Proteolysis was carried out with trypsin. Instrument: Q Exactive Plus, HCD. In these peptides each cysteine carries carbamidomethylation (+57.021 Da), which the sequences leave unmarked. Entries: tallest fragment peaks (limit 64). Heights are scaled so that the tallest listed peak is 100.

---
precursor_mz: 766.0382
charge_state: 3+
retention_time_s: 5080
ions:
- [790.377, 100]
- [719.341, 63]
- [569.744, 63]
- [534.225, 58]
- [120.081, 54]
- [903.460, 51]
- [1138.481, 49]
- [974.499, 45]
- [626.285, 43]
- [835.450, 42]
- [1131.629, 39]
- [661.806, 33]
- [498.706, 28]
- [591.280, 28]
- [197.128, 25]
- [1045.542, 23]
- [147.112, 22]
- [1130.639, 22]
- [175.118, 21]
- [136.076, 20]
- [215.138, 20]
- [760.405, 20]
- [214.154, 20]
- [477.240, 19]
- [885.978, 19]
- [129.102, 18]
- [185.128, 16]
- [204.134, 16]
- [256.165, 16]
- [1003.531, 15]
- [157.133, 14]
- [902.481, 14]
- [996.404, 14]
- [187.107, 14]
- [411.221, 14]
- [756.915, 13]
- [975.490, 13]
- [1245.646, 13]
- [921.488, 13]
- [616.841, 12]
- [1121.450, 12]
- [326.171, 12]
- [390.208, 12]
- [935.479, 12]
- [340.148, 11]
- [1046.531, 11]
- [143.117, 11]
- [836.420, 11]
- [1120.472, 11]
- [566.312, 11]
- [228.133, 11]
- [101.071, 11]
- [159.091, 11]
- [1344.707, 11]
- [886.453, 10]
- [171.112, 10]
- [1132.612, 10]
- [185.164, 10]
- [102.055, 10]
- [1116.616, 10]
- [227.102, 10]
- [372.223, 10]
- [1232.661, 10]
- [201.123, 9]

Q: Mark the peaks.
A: 175.118 is y1 +R, 390.208 is y4 +GSA, 477.240 is y5 +S, 591.280 is y6 +N, 719.341 is y7 +Q, 790.377 is y8 +A, 903.460 is y9 +I, 974.499 is y10 +A, 1045.542 is y11 +A, 996.404 is b9, 1138.481 is b11 +AA, 1120.472 is b11-H2O, 1121.450 is b11-NH3, 256.165 is int AAL, 101.071 is imm Q, 120.081 is imm F

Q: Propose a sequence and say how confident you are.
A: AATNM(+15.99)TDQFAALAAIAQNSGSAR (99%)

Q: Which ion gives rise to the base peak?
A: The peak at m/z 790.377 is assigned to y8, which represents the last 8 residues (AQNSGSAR), charge 1+.

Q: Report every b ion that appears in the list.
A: b9 and b11.

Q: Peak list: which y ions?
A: y1, y4, y5, y6, y7, y8, y9, y10 and y11.

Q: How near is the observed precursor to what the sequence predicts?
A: +0.6 ppm, based on a calculated m/z of 766.0377.